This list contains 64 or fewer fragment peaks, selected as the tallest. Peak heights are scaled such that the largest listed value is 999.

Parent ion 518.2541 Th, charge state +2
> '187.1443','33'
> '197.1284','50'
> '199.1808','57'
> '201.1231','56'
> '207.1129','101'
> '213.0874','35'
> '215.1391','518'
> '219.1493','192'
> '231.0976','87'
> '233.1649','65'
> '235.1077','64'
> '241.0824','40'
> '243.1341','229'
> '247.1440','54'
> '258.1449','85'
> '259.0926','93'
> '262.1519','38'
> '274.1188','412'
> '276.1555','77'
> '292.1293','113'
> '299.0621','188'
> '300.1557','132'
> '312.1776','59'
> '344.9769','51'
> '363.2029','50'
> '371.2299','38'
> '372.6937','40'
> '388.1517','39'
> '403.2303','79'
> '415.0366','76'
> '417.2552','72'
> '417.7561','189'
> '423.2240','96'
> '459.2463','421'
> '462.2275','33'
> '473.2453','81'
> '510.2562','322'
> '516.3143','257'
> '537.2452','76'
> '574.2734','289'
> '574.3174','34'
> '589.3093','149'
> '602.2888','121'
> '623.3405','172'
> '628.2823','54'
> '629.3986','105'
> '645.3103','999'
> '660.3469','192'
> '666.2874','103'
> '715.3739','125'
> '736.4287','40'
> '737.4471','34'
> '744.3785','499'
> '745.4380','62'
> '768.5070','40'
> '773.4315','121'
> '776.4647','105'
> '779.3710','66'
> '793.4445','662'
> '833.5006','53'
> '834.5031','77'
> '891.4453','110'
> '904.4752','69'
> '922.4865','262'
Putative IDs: {"GSFVADFHR": "99%"}
Chemical formula: C47H66N14O13
Theoretical neutral mass: 1034.4934 Da
Mass error: +0.3 ppm
Bonds covered: 6 of 8
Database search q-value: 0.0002
Taxon: Chlorobaculum tepidum
Neutral mass: 1034.494 Da
Termini: one end was not made by the enzyme
Marked peaks: 312.1776 -> y2 +HR, 459.2463 -> y3 +F, 574.2734 -> y4 +D, 645.3103 -> y5 +A, 744.3785 -> y6 +V, 372.6937 -> y6++, 891.4453 -> y7 +F, 292.1293 -> b3 +GSF, 628.2823 -> y5-NH3, 274.1188 -> b3-H2O

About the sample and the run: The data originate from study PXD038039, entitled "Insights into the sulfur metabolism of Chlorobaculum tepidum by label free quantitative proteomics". In terms of species, the sample is from Chlorobaculum tepidum TLS. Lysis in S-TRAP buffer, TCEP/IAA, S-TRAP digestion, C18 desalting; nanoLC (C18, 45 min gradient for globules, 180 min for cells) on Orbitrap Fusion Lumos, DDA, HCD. Cleavage enzyme: trypsin. The technique used to fragment the peptides was HCD.